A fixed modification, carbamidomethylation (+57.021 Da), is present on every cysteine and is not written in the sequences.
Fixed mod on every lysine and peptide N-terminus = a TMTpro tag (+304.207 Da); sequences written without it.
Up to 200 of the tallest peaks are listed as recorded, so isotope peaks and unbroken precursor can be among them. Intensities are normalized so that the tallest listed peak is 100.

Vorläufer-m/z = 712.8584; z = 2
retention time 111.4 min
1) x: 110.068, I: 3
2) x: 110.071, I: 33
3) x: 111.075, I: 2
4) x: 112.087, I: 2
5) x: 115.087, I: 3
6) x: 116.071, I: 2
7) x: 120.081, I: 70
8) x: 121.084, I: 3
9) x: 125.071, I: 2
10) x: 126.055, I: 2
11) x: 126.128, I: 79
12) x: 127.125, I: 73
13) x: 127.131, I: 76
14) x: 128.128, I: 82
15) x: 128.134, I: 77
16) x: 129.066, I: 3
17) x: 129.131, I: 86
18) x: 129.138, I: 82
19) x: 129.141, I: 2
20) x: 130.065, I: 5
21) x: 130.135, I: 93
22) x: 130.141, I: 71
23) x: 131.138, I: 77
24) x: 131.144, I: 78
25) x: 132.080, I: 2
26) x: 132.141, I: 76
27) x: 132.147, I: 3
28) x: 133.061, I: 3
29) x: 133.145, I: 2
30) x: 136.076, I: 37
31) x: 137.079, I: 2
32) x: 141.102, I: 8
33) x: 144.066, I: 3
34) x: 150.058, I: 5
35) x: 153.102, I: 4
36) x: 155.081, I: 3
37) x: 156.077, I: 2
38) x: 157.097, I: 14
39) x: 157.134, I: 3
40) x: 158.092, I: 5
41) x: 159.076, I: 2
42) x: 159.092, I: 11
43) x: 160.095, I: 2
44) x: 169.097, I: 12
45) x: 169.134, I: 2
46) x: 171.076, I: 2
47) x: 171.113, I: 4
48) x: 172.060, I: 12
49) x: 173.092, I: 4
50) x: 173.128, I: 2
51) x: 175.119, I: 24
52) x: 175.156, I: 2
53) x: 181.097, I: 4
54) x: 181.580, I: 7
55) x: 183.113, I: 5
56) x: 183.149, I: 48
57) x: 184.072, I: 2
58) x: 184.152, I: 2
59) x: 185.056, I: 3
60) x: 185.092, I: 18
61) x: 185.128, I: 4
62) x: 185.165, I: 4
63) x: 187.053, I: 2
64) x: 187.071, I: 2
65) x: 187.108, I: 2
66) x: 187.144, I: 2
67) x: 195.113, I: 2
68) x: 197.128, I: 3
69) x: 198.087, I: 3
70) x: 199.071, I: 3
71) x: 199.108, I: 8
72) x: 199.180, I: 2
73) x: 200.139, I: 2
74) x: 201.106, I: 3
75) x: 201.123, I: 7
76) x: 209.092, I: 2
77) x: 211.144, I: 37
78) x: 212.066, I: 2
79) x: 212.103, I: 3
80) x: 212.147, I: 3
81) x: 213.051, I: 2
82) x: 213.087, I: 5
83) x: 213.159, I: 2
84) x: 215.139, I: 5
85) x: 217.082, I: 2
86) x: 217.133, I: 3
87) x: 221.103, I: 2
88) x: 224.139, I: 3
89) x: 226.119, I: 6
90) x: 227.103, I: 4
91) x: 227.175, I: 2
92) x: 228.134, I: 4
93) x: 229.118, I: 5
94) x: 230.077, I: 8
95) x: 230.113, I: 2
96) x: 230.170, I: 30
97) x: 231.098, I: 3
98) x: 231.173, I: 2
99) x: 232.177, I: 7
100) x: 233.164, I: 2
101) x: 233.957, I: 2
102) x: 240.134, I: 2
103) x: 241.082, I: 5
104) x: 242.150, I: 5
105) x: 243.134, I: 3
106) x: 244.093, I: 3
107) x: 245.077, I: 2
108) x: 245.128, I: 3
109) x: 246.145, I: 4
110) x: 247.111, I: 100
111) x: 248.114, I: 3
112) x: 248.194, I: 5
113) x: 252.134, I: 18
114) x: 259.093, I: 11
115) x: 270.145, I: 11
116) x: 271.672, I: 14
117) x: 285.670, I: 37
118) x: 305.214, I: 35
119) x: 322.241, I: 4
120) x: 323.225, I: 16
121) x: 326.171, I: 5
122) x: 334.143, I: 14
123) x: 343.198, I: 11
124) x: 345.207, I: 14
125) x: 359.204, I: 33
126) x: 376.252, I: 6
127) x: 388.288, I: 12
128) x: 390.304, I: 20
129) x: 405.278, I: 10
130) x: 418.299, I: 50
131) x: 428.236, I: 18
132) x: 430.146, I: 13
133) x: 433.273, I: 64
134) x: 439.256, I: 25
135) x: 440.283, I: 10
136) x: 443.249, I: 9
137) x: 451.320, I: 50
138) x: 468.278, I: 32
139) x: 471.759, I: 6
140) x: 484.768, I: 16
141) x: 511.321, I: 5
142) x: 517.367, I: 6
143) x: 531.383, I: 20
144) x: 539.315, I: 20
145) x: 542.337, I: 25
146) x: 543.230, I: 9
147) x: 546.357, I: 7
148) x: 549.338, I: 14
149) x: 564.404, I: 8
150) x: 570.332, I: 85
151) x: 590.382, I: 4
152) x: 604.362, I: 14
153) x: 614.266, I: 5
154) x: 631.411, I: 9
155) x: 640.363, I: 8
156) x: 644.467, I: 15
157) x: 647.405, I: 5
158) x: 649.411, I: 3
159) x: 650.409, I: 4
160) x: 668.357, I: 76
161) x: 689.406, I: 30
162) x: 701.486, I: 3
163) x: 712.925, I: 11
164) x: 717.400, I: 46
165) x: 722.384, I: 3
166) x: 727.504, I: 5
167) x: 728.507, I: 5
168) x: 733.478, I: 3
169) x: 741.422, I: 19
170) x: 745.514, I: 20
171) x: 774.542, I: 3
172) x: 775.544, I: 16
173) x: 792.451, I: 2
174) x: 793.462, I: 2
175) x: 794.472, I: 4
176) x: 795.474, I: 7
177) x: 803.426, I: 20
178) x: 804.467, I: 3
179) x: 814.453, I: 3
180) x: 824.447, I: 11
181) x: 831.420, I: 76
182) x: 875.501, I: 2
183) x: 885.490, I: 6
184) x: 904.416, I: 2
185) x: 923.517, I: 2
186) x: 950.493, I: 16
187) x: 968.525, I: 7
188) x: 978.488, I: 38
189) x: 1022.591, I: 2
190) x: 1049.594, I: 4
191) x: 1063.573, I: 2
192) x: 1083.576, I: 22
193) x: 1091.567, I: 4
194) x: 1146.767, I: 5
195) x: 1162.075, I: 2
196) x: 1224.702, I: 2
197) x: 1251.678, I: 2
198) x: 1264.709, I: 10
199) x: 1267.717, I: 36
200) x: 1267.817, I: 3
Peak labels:
ion	m/z
y1	150.058
y2	247.111
y3	334.143
b1	468.278
b2	539.315
b3	668.357
b4	831.420
b5	978.488
b6	1091.567
a1	440.283
a2	511.321
a3	640.363
a4	803.426
a5	950.493
a6	1063.573
imm. F	120.081
imm. Y	136.076
whole tag	305.214
reporter ion	126.128
reporter ion	127.125
reporter ion	127.131
reporter ion	128.128
reporter ion	128.134
reporter ion	129.131
reporter ion	129.138
reporter ion	129.141
reporter ion	130.135
reporter ion	130.141
reporter ion	131.138
reporter ion	131.144
reporter ion	132.141
reporter ion	132.147
reporter ion	133.145
imm. F+i	121.084
imm. Y+i	137.079
y2+i	248.114
Call: YAEYFISPM - secure, 99%
Modifications: only the fixed ones | Monoisotopic mass: 1423.7018 Da | Error: +0.3 ppm | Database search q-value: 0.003 | Taxon: Mus musculus | Cleavage: one end was not made by the enzyme | Order not shown by the fragments: none

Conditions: The analysed material came from Mus musculus. Digested with trypsin. Acquisition instrument: Orbitrap Fusion Lumos.